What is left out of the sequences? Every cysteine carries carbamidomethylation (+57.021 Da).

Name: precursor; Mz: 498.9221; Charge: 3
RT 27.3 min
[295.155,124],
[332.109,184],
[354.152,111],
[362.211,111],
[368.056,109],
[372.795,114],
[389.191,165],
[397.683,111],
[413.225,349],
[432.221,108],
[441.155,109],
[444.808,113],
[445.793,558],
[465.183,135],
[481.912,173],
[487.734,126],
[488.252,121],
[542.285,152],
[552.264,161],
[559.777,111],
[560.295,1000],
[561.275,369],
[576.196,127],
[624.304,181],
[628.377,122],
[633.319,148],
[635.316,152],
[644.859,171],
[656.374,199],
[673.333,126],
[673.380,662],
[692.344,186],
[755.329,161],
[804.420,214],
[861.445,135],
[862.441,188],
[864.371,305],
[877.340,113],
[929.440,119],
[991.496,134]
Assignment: TKFQEGMLFTHR, probability 99%
Chemical formula: C67H103N19O18S | Calculated mass: 1493.7449 Da | Mass error: -0.3 ppm | Bonds covered: 6 of 11 | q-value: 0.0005 | Residues the ladder does not order: T1-F3, Q4-E5, T10-R12
Matched peaks: y4+ (560.295) | y5+ (673.380) | y3+ (413.225) | y6+ (804.420) | y10-H2O++ (624.304) | y4-H2O+ (542.285) | y7+ (861.445) | b6-H2O+ (673.333) | y2-NH3+ (295.155) | b4-NH3+ (488.252) | internal LFT (362.211) | y9++ (559.777)

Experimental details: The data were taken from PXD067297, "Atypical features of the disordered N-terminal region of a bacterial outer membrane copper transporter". Source organism: Caulobacter vibrioides NA1000. Conditions of this sample: strain: NA1000; medium: PYE. Digestion enzyme: trypsin. The mass spectrometer used for acquisition was timsTOF Pro.